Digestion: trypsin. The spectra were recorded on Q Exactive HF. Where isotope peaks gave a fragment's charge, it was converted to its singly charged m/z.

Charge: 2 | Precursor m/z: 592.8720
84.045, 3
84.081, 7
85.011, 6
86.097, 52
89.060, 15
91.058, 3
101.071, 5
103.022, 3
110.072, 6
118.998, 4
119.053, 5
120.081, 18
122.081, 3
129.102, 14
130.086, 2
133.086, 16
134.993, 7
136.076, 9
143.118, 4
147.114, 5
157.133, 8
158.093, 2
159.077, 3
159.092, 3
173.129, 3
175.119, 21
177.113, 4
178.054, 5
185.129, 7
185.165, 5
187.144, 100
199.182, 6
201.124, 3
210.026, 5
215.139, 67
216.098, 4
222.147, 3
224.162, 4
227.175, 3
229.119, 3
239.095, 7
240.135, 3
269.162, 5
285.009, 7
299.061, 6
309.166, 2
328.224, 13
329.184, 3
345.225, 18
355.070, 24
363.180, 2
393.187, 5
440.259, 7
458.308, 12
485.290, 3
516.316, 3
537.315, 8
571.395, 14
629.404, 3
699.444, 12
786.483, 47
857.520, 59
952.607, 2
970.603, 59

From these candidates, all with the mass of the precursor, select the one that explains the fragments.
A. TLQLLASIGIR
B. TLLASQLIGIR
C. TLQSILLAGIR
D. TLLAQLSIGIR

Answer: B

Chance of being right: 99%
Annotated peaks:
m/z 84.045: Imm-Q-NH3
m/z 86.097: Imm-L/I
m/z 101.071: Imm-Q
m/z 157.133: internal LA-CO
m/z 158.093: y1-NH3
m/z 159.077: internal AS
m/z 175.119: y1
m/z 185.129: internal LA
m/z 187.144: a2
m/z 199.182: internal LL-CO
m/z 215.139: b2
m/z 216.098: internal SQ
m/z 227.175: internal LL
m/z 328.224: b3
m/z 329.184: internal SQL
m/z 345.225: y3
m/z 458.308: y4
m/z 571.395: y5
m/z 699.444: y6
m/z 786.483: y7
m/z 857.520: y8
m/z 970.603: y9